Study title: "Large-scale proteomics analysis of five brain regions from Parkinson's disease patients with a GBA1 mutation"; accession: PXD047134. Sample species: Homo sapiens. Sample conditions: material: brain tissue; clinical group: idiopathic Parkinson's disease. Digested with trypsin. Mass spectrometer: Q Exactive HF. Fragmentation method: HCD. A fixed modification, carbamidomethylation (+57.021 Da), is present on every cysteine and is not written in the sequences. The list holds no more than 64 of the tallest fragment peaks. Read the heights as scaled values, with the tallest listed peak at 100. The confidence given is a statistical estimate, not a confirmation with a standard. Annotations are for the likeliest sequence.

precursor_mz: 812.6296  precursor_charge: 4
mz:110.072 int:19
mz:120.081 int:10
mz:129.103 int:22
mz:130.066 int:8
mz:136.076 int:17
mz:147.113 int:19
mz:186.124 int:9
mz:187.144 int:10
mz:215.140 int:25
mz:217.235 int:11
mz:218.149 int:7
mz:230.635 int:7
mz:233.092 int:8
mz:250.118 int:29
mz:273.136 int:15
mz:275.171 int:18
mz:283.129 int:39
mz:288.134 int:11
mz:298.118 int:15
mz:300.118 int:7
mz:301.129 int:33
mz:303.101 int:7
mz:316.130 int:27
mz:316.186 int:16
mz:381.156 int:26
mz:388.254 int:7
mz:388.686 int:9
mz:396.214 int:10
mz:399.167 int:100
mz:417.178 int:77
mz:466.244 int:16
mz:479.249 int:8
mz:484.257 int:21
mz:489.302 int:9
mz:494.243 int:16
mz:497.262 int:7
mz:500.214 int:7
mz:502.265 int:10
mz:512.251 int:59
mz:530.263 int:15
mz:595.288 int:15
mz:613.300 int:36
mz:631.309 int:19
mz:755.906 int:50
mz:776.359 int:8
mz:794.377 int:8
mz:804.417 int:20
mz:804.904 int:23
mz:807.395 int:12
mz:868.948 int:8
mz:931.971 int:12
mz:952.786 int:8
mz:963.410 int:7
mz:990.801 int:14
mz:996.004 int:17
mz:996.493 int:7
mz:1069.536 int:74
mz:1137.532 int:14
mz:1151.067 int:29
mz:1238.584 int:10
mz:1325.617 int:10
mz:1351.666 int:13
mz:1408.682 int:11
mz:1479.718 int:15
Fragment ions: 110.072 is H immonium, 120.081 is F immonium, 129.103 is y(1)-H2O+, 136.076 is Y immonium, 147.113 is y(1)+, 250.118 is a(2)+, 868.948 is y(15)++, 990.801 is y(25)+++
Proposed sequence: NYDESFFEDQVHHRPPASEYTMHLGLK
Assignment confidence: low, 60%
Also possible: something unlisted (low, 40%)
Measured neutral mass: 3246.489 Da
Probable second peptide in the scan: DREGFFTNGLTLGAK, 2+, precursor 813.42. Ions: 218.149 is y(2)+, 275.171 is y(3)+, 388.254 is y(4)+, 489.302 is y(5)+, 1137.532 is b(10)+, 1238.584 is b(11)+, 1351.666 is b(12)+, 1408.682 is b(13)+, 1479.718 is b(14)+